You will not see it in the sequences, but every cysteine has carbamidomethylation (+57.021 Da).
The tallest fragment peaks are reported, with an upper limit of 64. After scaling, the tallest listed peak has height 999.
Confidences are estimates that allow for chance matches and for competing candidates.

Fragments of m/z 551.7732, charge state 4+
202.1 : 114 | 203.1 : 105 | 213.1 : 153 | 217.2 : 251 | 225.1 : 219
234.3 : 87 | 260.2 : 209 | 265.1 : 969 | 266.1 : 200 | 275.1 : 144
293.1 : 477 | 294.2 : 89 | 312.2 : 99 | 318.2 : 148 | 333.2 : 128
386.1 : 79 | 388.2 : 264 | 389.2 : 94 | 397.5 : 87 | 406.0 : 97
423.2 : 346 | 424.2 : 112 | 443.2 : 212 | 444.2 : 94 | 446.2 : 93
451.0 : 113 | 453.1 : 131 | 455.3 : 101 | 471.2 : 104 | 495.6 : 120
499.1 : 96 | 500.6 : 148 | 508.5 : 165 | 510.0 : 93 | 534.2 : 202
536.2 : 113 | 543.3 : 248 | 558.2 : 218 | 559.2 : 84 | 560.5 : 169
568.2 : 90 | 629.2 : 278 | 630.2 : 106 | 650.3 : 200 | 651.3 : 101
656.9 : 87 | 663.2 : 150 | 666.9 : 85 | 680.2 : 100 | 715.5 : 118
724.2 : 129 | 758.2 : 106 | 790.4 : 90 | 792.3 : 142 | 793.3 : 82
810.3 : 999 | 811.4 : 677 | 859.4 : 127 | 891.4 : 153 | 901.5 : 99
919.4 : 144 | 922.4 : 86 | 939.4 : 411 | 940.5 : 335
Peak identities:
| m/z | ion |
|---|---|
| 225.1 | b2 |
| 312.2 | y2 |
| 443.2 | y3 |
| 510.0 | b9²⁺ |
| 543.3 | y9²⁺ |
| 558.2 | y4 |
| 559.2 | y4 isotope |
| 629.2 | y5 |
| 630.2 | y5 isotope |
| 724.2 | b13²⁺ or y12²⁺ |
| 758.2 | y6 |
| 792.3 | y13²⁺ |
Sequences that fit:
1) SHGLLLHPYTVNNEADMHR (99%)
Mods: none
Chemical formula: C95H146N30O29S
Protein: Glycerophosphodiester phosphodiesterase (glpQ, P37965)
Precursor neutral mass: 2203.064 Da
Stretches of unproven order: S1-H2, G3-L6, H7-Y9, V11-N13, H18-R19

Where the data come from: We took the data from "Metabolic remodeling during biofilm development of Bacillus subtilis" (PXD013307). Species: Bacillus subtilis subsp. subtilis NCIB 3610 = ATCC 6051 = DSM 10. The sample: strain: NCIB 3610; material: pellicle biofilm cells; time: 32 h. Protease used: trypsin. The peptide ions were fragmented by HCD. Expect fragment mass errors of up to 0.5 m/z.